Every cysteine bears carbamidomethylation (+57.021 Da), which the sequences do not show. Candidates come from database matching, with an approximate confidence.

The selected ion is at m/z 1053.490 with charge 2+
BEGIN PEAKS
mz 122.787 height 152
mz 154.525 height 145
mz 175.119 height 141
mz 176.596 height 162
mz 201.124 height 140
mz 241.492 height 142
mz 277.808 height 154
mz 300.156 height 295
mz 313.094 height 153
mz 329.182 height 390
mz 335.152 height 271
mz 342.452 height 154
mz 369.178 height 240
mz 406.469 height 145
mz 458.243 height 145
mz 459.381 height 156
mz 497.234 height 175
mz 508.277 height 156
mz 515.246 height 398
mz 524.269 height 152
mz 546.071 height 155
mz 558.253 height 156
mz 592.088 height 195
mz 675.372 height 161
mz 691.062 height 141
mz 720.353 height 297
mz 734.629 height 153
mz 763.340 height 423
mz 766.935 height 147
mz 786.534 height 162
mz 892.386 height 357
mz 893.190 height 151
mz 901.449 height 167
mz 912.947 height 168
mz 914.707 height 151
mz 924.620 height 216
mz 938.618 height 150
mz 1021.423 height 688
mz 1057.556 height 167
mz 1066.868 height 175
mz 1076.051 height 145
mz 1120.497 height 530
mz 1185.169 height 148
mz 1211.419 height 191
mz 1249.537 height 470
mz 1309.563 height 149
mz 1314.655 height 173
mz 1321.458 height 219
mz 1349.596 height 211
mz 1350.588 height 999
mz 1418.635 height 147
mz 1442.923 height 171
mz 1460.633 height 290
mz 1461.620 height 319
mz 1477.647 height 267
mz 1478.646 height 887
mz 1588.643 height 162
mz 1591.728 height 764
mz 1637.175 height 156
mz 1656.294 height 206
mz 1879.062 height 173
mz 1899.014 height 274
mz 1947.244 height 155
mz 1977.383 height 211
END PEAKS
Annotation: 175.119 -> y1, 335.152 -> y2, 763.340 -> y6, 892.386 -> y7, 1021.423 -> y8, 1120.497 -> y9, 1249.537 -> y10, 1350.588 -> y11, 1478.646 -> y12, 1591.728 -> y13, 300.156 -> b3, 515.246 -> b5, 1460.633 -> y12-H2O, 1461.620 -> y12-NH3, 369.178 -> b4-H2O, 497.234 -> b5-H2O, 201.124 -> internal LS, 329.182 -> internal LSQ
First choice: ADLSQLQTEVEEAVQ[+0.9840]ECR (prob. 99%)
Modified residues: deamidation on Q15 | Intensity explained: 50% | Bonds covered: 11 of 17 | Measured neutral mass: 2104.965 Da

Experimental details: Sample organism: Homo sapiens. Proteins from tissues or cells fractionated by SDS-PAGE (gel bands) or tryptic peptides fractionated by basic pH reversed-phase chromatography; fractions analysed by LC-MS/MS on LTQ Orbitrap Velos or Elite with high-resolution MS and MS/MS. The sample: clinical group: histologically normal; time: adult; material: heart; extract: basic reversed-phase peptide fractionation; method: basic reversed-phase fractionation, LTQ Orbitrap Elite; fraction: 23. For these spectra the fragmentation method was HCD.